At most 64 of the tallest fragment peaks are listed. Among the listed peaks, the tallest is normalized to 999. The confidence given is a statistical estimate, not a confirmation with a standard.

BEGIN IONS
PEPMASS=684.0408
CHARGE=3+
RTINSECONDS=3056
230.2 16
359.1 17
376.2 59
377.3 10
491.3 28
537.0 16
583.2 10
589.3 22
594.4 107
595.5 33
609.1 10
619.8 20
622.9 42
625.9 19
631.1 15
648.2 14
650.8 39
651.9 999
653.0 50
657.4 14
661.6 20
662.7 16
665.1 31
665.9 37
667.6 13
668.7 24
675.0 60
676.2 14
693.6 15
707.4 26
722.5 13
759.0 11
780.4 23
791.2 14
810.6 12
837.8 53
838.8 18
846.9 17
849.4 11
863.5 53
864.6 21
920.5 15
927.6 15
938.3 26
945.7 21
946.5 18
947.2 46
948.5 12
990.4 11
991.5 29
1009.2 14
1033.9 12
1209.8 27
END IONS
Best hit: (tmt)-QK(tmt)MPEDGLSDDK(tmt)
Certainty: confident, 99%
Formula: C79[13C]12H151N18[15N]3O29S; Theoretical neutral mass: 2049.1021 Da; Precursor error: -0.7 ppm; Matched intensity: 17%; Backbone bonds with an ion: 5 of 11; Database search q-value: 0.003; Measured neutral mass: 2049.101 Da; Residues the ladder does not order: Q1-K2, M3-D6, L8-D10
Peak labels: y1 (376.2), y2 (491.3), y6 (863.5), y10²⁺ (668.7), b6²⁺ (594.4), b7²⁺ (622.9), b10²⁺ (780.4), y3-NH3 (589.3), y1 iso1 (377.3), y6 iso1 (864.6)

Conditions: Sample source (organism): Homo sapiens. Sample details: fraction: 18. The proteins underwent trypsin digestion. These are CID spectra acquired on Orbitrap Fusion Lumos. MS2 resolution: low (0.5 m/z tolerance).